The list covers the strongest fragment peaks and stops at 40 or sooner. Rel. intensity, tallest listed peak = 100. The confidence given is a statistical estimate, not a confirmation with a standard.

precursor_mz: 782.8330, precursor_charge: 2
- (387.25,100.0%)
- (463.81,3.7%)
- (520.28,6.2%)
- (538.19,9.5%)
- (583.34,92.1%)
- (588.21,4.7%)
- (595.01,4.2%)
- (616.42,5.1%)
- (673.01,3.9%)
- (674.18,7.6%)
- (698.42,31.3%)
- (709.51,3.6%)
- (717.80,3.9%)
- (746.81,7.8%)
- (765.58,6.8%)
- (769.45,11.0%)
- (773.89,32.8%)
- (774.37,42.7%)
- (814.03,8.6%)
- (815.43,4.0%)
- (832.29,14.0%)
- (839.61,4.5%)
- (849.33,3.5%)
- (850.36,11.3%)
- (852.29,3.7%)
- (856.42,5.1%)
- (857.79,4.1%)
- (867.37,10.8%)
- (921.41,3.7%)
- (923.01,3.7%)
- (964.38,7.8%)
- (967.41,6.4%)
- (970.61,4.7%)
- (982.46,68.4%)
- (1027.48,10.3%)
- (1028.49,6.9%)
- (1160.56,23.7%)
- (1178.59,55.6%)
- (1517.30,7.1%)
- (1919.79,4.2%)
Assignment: MSDGFGNSADPVPDR
How sure: firm, 99%
Other candidates: nothing close
Chemical formula: C64H97N19O25S
Calculated mass: 1563.6624 Da
Cleavages seen: 8 of 14
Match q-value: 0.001
Protein: Cadherin domain-containing protein, DUF4347 (dnm_038860, A0A975BLU0)
Position in protein: 6154-6168
Protein's organism: Desulfonema magnum
Order taken from the database: M1-D3, G4-F5, P11-V12, P13-R15
Fragment ions:
* 387.25 = y3
* 583.34 = y5
* 698.42 = y6
* 769.45 = y7
* 856.42 = y8
* 970.61 = y9
* 1027.48 = y10
* 616.42 = y12++
* 538.19 = b5
* 867.37 = b9
* 982.46 = b10
* 1178.59 = b12
* 520.28 = b5-H2O
* 849.33 = b9-H2O
* 850.36 = b9-NH3
* 964.38 = b10-H2O
* 1160.56 = b12-H2O
* 773.89 = precursor-H2O++
* 1028.49 = y10 M+1

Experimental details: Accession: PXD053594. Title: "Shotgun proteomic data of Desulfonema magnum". The sample analysed here came from Desulfonema magnum str. Montpellier. Recorded for this sample: material: cells; medium: 3-phenylpropanoate; extract: whole-cell lysate, in-solution tryptic digest (shotgun). The protease here was trypsin. Instrument used: Bruker Daltonics amaZon series. Fragment m/z values are accurate only to about 0.5.